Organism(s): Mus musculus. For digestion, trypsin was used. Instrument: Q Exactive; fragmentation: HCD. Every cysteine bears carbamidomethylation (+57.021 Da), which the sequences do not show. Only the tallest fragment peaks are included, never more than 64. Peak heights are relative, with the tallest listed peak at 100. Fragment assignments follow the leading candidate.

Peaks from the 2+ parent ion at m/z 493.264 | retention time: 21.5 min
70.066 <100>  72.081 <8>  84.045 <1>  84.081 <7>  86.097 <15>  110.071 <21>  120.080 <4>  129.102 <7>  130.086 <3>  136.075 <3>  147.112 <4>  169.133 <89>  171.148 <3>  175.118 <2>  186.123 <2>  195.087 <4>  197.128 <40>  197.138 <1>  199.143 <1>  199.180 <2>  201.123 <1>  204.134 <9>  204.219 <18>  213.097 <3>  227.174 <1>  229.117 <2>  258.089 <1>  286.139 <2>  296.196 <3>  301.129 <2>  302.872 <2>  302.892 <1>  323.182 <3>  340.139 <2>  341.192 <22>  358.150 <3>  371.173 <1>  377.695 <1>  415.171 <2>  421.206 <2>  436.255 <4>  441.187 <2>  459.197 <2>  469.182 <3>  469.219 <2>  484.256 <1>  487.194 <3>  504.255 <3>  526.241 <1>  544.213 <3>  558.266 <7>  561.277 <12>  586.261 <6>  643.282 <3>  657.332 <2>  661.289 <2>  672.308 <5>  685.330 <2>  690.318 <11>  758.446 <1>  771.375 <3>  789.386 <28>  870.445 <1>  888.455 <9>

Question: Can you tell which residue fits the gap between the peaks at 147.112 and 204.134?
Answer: Gap: 57.022 | Match: glycine (G) | Residue mass: 57.021

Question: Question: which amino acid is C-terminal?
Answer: Lysine, symbol K.

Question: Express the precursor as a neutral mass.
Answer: The calculation (m/z − 1.00728) × 2 returns 984.513 Da.

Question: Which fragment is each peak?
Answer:
| m/z | ion |
|---|---|
| 147.11 | y1 +K |
| 204.13 | y2 +G |
| 341.19 | y3 +H |
| 504.26 | y4 +Y |
| 561.28 | y5 +G |
| 690.32 | y6 +E |
| 789.39 | y7 +V |
| 888.46 | y8 +V |
| 197.13 | b2 +PV |
| 296.20 | b3 +V |
| 129.10 | y1-H2O |
| 130.09 | y1-NH3 |
| 186.12 | y2-H2O |
| 323.18 | y3-H2O |
| 672.31 | y6-H2O |
| 771.38 | y7-H2O |
| 870.45 | y8-H2O |
| 169.13 | a2 |
| 484.26 | prec-H2O^2 |
| 171.15 | VV-CO internal |
| 195.09 | HG internal |
| 199.14 | VV internal |
| 201.12 | VE-CO internal |
| 229.12 | VE internal |
| 286.14 | VEG internal |
| 301.13 | YH internal |
| 358.15 | GYH internal |
| 415.17 | GYHG internal |
| 487.19 | EGYH internal |
| 70.07 | imm. P |
| 72.08 | imm. V |
| 84.05 | imm. E-H2O |
| 84.08 | imm. K-NH3 |
| 110.07 | imm. H |
| 136.08 | imm. Y |

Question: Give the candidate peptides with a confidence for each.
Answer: PVVEGYHGK (probable)

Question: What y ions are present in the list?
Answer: y1, y2, y3, y4, y5, y6, y7 and y8.